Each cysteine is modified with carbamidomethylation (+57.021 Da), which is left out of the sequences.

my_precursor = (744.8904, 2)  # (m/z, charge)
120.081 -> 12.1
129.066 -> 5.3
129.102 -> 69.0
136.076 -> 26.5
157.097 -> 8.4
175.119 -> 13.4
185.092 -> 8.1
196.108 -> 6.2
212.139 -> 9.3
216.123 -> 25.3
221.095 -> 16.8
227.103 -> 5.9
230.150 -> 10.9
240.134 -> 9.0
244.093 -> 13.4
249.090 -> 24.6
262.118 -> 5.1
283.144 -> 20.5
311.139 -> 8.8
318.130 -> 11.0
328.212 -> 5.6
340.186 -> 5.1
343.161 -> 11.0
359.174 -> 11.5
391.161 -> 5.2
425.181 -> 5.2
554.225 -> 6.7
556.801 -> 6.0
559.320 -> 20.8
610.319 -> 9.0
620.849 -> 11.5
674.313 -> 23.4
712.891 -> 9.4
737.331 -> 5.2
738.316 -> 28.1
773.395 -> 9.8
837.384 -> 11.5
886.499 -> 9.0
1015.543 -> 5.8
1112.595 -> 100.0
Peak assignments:
* 1112.595 = y10
* 249.090 = b2
* 559.320 = y5
* 221.095 = a2
* 175.119 = y1
* 620.849 = y11++
* 359.174 = b3-H2O
* 712.891 = precursor-CH4SO++
* 886.499 = y8
* 185.092 = b2-CH4SO
* 556.801 = y10++
* 1015.543 = y9
* 340.186 = int. PEL
Proposed peptides:
- M[Oxidation]TKPELVDALAER | 0.99
Monoisotopic mass: 1487.7654 Da; Precursor mass error: +0.6 ppm; Intensity explained: 40%; Neutral mass: 1487.766 Da; Residues the ladder does not order: M1-T2, L6-D8, A9-E12

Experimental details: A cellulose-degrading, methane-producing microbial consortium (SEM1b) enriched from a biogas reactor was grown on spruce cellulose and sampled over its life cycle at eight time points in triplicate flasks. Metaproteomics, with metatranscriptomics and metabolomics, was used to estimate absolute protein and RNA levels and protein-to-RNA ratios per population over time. Experimental condition: organism: SEM1b microbial consortium (Ruminiclostridium thermocellum, Coprothermobacter proteolyticus, Methanothermobacter thermautotrophicus and others); material: cells from culture; medium: spruce cellulose medium; time: 13 h. The proteins underwent trypsin digestion. The spectra come from Q Exactive, and fragmentation was by HCD.